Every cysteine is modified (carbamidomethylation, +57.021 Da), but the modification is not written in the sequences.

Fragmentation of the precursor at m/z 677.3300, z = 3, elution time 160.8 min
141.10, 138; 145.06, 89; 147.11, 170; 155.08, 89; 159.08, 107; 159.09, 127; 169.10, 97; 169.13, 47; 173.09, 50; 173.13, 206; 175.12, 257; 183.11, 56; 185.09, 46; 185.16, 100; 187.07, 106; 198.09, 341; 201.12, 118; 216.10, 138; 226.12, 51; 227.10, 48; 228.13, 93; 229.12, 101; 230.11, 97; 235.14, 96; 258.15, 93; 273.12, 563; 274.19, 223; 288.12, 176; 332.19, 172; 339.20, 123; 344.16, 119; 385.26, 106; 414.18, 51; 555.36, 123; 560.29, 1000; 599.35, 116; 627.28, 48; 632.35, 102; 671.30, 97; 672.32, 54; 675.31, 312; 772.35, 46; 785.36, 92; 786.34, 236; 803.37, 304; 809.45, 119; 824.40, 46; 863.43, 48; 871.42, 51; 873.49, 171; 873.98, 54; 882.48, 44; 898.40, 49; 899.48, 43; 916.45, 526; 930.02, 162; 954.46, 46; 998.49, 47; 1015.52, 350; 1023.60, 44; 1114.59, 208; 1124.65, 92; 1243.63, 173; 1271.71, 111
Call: [+43.0058]-TAGAGTGEVEVVIQDPMGQK (90%)
PTMs: carbamylation on the N-terminus; Molecular formula: C84H140N24O32S; Precursor error: -5.1 ppm; Bonds covered: 13 of 19; From protein: Filamin-A (FLNA, P21333); Order taken from the database: G5-V9, P16-M17, G18-Q19
What each peak is:
147.11,y1
332.19,y3
560.29,y5
675.31,y6
803.37,y7
916.45,y8
1015.52,y9
1114.59,y10
1243.63,y11
145.06,b1
216.10,b2
273.12,b3
344.16,b4
258.15,y2-NH3
785.36,y7-H2O
786.34,y7-NH3
998.49,y9-NH3
198.09,b2-H2O
898.40,b10-H2O
159.08,internal GT
187.07,internal GE
201.12,internal EV-CO
229.12,internal EV
230.11,internal AGT
288.12,internal TGE

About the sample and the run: The sample was sourced from Homo sapiens. The sample: material: saphenous vein tissue; clinical group: varicose vein; extract: 4 M guanidine hydrochloride extract. Fragmentation type: HCD.